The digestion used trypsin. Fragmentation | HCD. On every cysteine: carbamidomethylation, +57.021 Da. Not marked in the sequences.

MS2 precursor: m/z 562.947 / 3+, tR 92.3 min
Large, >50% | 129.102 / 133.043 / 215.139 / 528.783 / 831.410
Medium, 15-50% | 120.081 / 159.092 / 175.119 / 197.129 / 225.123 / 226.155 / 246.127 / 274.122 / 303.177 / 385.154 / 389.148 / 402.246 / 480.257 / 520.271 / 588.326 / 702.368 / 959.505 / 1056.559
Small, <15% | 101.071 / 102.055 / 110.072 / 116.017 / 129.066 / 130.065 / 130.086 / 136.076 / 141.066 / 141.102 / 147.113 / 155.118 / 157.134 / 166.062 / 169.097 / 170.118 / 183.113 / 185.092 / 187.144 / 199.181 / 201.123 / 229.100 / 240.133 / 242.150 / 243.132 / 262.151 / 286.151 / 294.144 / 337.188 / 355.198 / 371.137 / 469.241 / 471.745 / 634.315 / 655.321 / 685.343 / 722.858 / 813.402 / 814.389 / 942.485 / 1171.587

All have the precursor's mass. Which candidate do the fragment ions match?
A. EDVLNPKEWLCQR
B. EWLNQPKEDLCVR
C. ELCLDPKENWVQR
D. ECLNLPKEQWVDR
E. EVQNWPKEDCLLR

Answer: C, ELCLDPKENWVQR.

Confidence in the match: 99%
Ion assignments: 101.071 immonium Q, 102.055 a_1, 133.043 immonium C(cam), 159.092 immonium W, 175.119 y_1, 215.139 a_2, 225.123 b_2-H2O, 226.155 internal-PK, 243.132 b_2, 246.127 internal-LC-CO, 274.122 internal-LC, 286.151 y_2-NH3, 303.177 y_2, 337.188 internal-PKE-H2O, 355.198 internal-PKE, 385.154 b_3-H2O, 389.148 internal-CLD, 402.246 y_3, 469.241 internal-PKEN, 471.745 y_7-NH3++, 480.257 y_7++, 520.271 y_8-NH3++, 528.783 y_8++, 588.326 y_4, 655.321 internal-PKENW, 685.343 y_5-NH3, 702.368 y_5, 722.858 y_11++, 813.402 y_6-H2O, 814.389 y_6-NH3, 831.410 y_6, 942.485 y_7-NH3, 959.505 y_7, 1056.559 y_8, 1171.587 y_9